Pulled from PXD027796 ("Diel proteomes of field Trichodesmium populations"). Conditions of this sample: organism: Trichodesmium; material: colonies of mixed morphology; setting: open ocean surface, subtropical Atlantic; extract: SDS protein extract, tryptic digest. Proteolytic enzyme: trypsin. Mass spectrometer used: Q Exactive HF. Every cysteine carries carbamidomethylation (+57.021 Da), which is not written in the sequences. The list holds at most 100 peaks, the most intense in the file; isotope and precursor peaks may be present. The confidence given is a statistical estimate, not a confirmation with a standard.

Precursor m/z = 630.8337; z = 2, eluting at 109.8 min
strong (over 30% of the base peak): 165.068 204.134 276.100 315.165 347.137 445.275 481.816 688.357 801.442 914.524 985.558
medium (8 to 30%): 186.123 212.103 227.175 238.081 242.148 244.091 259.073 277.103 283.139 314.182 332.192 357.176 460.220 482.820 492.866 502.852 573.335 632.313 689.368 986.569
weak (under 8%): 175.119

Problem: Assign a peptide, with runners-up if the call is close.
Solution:
1. MQSLIDQLQGK (95%)

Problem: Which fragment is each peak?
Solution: {"204.134": "y2", "332.192": "y3", "445.275": "y4", "573.335": "y5", "688.357": "y6", "801.442": "y7", "914.524": "y8", "347.137": "b3", "460.220": "b4", "186.123": "y2-H2O", "314.182": "y3-H2O", "315.165": "y3-NH3", "227.175": "int(LI)", "242.148": "int(QL)", "244.091": "int(DQ)", "357.176": "int(IDQ)"}

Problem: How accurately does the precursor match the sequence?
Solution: Using the theoretical m/z of 630.8345, one obtains an error of -1.2 ppm.

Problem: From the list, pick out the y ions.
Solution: y2, y3, y4, y5, y6, y7 and y8.